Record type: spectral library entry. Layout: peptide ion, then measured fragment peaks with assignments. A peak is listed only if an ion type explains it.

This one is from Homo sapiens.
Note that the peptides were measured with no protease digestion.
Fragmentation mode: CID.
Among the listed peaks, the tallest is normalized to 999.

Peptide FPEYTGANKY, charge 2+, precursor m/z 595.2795
217.133=78 <a_2>
227.102=52 <PE internal>
245.129=112 <b_2>
310.175=43 <y_2>
374.171=98 <b_3>
390.165=54 <PEY internal>
424.218=85 <y_3>
495.737=210 <b_9-H2O++>
496.232=112 <b_9-NH3++>
509.241=90 <a_4>
512.741=81 <y_9-H2O++>
513.235=140 <y_9-NH3++>
521.746=999 <y_9++>
537.234=119 <b_4>
552.277=194 <y_5>
620.271=81 <b_5-H2O>
636.301=49 <y_6-NH3>
638.282=94 <b_5>
653.325=274 <y_6>
695.305=43 <b_6>
748.330=63 <b_7-H2O>
766.342=154 <b_7>
816.389=310 <y_7>
863.363=47 <b_8-NH3>
880.383=153 <b_8>
927.418=59 <y_8-H2O>
945.431=374 <y_8>
1008.479=208 <b_9>
1042.483=125 <y_9>
Estimated confidence: very strong

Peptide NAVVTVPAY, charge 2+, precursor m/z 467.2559
182.081=72 <y_1>
285.156=76 <b_3>
350.171=999 <y_3>
384.224=91 <b_4>
449.239=120 <y_4>
485.271=105 <b_5>
550.287=84 <y_5>
566.329=377 <b_6-H2O>
584.340=733 <b_6>
649.355=113 <y_6>
734.422=26 <b_8-H2O>
748.426=31 <y_7>
752.430=114 <b_8>
Estimated confidence: very strong